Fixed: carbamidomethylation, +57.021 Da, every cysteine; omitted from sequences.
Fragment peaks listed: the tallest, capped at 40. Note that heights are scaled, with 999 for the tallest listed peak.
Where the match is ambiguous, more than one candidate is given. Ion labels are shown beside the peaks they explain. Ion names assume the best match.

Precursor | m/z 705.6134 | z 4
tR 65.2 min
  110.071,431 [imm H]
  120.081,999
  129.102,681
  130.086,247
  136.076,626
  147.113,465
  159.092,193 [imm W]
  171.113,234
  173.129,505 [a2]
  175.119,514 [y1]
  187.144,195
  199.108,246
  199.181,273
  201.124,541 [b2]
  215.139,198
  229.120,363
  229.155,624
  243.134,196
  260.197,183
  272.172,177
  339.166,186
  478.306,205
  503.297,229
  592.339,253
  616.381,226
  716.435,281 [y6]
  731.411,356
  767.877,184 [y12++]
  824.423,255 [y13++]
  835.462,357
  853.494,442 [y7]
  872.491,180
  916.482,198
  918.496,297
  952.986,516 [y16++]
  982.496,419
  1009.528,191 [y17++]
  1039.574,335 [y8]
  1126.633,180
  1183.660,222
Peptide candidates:
  LSSSAPSATLGSLLDDQHWHSVLIER (prob. 0.90)
Modified residues: none; Elemental formula: C123H195N35O41; Calculated mass: 2818.4250 Da; Intensity explained: 33%; Cleavages seen: 9 of 25; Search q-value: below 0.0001; Observed mass: 2818.424 Da; Order not shown by the fragments: L1-S2, S3-T9, G11-L13, D15-H18, S21-E25

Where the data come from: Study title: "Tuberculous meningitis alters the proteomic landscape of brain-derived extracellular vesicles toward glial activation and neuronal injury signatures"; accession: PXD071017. The material is from Oryctolagus cuniculus. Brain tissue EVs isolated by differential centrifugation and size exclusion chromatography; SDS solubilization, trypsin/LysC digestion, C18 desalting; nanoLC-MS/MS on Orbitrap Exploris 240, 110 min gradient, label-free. Experimental condition: material: brain-derived extracellular vesicles. Proteolytic enzyme: trypsin. Instrument of acquisition: Orbitrap Exploris 240.